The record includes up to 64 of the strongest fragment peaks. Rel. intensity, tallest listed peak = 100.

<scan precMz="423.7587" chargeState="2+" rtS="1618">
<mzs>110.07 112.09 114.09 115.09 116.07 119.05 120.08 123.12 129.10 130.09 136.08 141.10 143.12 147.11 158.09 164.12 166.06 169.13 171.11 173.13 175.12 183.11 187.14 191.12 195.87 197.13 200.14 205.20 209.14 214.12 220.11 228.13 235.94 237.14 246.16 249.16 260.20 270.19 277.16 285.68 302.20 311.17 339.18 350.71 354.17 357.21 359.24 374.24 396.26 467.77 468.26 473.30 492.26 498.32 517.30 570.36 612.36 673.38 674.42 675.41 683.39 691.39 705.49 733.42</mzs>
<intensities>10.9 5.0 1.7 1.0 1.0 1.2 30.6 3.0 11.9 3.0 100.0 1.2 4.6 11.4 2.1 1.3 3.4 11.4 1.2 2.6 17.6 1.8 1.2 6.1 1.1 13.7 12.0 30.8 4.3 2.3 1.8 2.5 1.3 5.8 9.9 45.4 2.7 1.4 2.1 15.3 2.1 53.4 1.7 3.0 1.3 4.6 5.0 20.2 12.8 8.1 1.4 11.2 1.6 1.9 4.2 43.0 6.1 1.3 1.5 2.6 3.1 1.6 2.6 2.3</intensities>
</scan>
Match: IYPVNIK
Estimated probability: 99%
Also possible: none close
Calculated monoisotopic mass: 845.5011 Da
Precursor error: +2.1 ppm
Backbone bonds with an ion: 5 of 6
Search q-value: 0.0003
From protein: Acetate--CoA ligase [ADP-forming] I subunit alpha (acdAI, E7FI45)
Protein positions: 41-47
Taxon: Pyrococcus furiosus
Observed mass: 845.503 Da
Order taken from the database: P3-V4
Peak identities:
* 136.08 = immonium Y
* 311.17 = int PVN
* 249.16 = a_2
* 570.36 = y_5
* 374.24 = y_3
* 285.68 = y_5^2
* 197.13 = int PV
* 200.14 = int NI-CO
* 129.10 = y_1-H2O
* 147.11 = y_1
* 169.13 = int PV-CO
* 357.21 = y_3-NH3
* 130.09 = y_1-NH3
* 260.20 = y_2
* 228.13 = int NI
* 214.12 = int VN
* 733.42 = y_6
* 277.16 = b_2

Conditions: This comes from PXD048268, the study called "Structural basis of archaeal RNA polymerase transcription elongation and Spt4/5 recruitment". organism=Pyrococcus furiosus. His-tag pulldown on MagneHis beads from lysed cells, acetone precipitation, SDS-PAGE with 23 gel slices, in-gel trypsin digestion, C18 nanoLC, Q Exactive HF DDA Top30; Mascot-merged results per lane. Experimental condition: material: His-tag affinity eluate from cell lysate; genotype: His-tagged rpoD (RNA polymerase subunit D); treatment: pulldown bait: His-tagged RNA polymerase; time: 12 hours growth; medium: half-strength SME with yeast extract, peptone, pyruvate; setting: 95 °C, anaerobic. Peptides were produced with trypsin as the protease. The peptides were measured on Q Exactive HF.